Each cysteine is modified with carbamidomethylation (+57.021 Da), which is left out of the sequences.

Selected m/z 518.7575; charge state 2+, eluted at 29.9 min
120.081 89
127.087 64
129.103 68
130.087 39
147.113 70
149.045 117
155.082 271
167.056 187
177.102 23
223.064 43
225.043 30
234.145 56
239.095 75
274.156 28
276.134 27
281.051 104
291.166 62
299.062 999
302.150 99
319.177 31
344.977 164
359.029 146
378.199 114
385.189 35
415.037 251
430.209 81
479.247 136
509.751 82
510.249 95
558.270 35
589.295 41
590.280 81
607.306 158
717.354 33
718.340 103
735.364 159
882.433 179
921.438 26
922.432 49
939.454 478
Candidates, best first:
1. PGFQQTSGSK (prob. 99%)
Modified residues: none
Matched intensity: 55%
Bonds covered: 9 of 9
From protein: Glycerophosphodiester phosphodiesterase domain-containing protein 5 (GDPD5, Q8WTR4)
Taxon: Homo sapiens
Measured neutral mass: 1035.500 Da
Annotation:
F immonium	120.081
a2	127.087
y1-H2O	129.103
y1-NH3	130.087
y1	147.113
b2	155.082
y2	234.145
a3	274.156
internal-FQ	276.134
y3	291.166
b3	302.150
y4	378.199
b4	430.209
y5	479.247
p-H2O 2+	509.751
p-NH3 2+	510.249
b5	558.270
y6-H2O	589.295
y6-NH3	590.280
y6	607.306
y7-H2O	717.354
y7-NH3	718.340
y7	735.364
y8	882.433
y9-H2O	921.438
y9-NH3	922.432
y9	939.454

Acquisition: Derived from Homo sapiens. Fragment ions were generated by HCD.